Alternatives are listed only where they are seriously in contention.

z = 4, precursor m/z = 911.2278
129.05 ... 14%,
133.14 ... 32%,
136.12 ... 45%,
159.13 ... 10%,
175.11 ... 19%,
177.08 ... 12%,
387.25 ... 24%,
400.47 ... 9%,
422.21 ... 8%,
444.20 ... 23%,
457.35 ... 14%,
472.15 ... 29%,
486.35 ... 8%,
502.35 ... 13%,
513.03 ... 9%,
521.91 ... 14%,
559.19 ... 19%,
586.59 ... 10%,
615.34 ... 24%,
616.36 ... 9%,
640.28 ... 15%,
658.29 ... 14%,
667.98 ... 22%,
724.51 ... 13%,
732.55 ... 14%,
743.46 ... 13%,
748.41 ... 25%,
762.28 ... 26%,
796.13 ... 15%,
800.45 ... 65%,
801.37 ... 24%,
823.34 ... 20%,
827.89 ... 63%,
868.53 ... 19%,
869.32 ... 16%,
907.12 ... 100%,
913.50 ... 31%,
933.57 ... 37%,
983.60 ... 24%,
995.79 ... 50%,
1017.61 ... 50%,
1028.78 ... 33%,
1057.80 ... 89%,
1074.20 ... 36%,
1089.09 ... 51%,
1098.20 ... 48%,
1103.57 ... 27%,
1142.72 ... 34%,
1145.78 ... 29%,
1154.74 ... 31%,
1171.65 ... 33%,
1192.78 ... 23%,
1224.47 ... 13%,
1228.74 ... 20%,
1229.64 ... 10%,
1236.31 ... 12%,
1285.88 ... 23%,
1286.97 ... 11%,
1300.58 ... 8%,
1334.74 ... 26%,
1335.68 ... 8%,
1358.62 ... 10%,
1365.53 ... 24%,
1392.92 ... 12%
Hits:
1. GNYHSVSITINATHIEQVETLYEELGKIDIVR: 0.99
Modifications: none | Chemical formula: C161H257N43O53 | Monoisotopic mass: 3640.8737 Da | Error: +2.3 ppm | Matched intensity: 74% | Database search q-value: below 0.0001
Ions assigned: 136.12 -> Imm-Y, 175.11 -> y(1), 387.25 -> y(3), 444.20 -> a(4), 457.35 -> y(8)++, 472.15 -> b(4), 502.35 -> y(4), 521.91 -> y(9)++, 559.19 -> b(5), 586.59 -> y(10)++, 615.34 -> y(5), 616.36 -> y(5) isotope, 640.28 -> b(6)-H2O, 658.29 -> b(6), 667.98 -> y(11)++, 724.51 -> y(12)++, 732.55 -> b(20)+++, 743.46 -> y(6), 748.41 -> b(14)++, 762.28 -> y(19)+++, 800.45 -> y(7), 801.37 -> y(7) isotope, 913.50 -> y(8), 933.57 -> b(17)++, 995.79 -> y(26)+++, 1017.61 -> y(17)++, 1028.78 -> y(27)+++, 1057.80 -> y(28)+++, 1074.20 -> y(18)++, 1089.09 -> b(20)-H2O++, 1098.20 -> b(20)++, 1103.57 -> y(29)+++, 1142.72 -> y(19)++, 1145.78 -> b(21)-H2O++, 1154.74 -> b(21)++, 1171.65 -> y(10), 1228.74 -> y(21)++, 1236.31 -> b(22)++, 1285.88 -> y(22)++, 1300.58 -> b(23)++, 1334.74 -> y(11), 1335.68 -> y(11) isotope, 1358.62 -> b(13), 1365.53 -> b(24)++, 1392.92 -> y(24)++

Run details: Digestion protease: trypsin. These are HCD spectra acquired on Orbitrap Fusion. Fragment tolerance: 0.5 m/z.